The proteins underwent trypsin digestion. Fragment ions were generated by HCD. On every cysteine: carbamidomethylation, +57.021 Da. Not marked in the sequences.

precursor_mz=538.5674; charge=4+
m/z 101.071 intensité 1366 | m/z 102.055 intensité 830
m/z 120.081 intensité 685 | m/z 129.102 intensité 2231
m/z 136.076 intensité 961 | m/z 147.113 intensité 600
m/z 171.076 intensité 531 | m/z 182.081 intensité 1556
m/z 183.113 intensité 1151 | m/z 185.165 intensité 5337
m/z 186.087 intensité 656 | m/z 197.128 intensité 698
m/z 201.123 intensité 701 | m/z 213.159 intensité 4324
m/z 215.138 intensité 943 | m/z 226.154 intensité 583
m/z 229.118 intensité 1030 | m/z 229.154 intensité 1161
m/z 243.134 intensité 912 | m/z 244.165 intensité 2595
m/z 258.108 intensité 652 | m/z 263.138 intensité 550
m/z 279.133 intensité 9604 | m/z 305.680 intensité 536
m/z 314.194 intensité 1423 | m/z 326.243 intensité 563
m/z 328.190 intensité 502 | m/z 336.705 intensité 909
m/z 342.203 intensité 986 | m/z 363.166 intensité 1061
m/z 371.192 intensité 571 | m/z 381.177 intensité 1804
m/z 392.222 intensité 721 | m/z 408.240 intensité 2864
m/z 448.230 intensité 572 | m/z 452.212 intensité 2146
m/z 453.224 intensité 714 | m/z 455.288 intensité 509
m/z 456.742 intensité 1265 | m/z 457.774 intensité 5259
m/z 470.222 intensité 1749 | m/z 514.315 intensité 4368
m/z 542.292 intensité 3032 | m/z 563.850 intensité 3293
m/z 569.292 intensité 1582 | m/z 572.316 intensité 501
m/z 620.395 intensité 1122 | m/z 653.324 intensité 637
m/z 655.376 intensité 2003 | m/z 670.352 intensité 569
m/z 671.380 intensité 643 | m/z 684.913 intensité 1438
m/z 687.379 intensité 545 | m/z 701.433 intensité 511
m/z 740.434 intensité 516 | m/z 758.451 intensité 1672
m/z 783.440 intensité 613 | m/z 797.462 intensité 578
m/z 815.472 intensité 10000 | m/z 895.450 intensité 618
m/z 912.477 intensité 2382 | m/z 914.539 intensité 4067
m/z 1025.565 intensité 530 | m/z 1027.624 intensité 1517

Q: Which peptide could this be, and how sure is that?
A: LDKGQIQEIVLVGGSTRIPK
Estimated probability: 99%

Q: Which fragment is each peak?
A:
- 815.472: y8
- 185.165: internal IV-CO
- 457.774: y9²⁺
- 514.315: y10²⁺
- 213.159: internal IV
- 914.539: y9
- 563.850: y11²⁺
- 542.292: b5
- 408.240: y8²⁺
- 244.165: y2
- 912.477: b8
- 129.102: y1-H2O
- 655.376: b6
- 758.451: y7
- 1027.624: y10
- 684.913: y13²⁺
- 101.071: imm(Q)
- 456.742: b8²⁺
- 620.395: y12²⁺
- 229.118: b2
- 342.203: internal EIV
- 215.138: internal EI-CO
- 243.134: internal EI
- 102.055: imm(E)
- 392.222: b7²⁺
- 201.123: a2
- 186.087: internal GQ
- 258.108: internal QE
- 895.450: b8-NH3
- 783.440: b7
- 147.113: y1
- 226.154: y2-H2O
- 797.462: y8-H2O
- 448.230: b8-NH3²⁺
- 371.192: internal IQE
- 326.243: internal IVL
- 263.138: b5-NH3²⁺
- 1025.565: b9
- 740.434: y7-H2O
- 701.433: y6
- 455.288: internal EIVL
- 328.190: b6²⁺

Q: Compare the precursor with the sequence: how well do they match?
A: Compared with the calculated m/z (538.5679), the error amounts to -0.8 ppm.

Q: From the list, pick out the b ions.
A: b2, b5, b6, b7, b8 and b9.

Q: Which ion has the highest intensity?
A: It is y8 at m/z 815.472: the last 8 residues (GGSTRIPK), charge 1+.

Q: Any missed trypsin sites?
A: 2: after K3 and R17.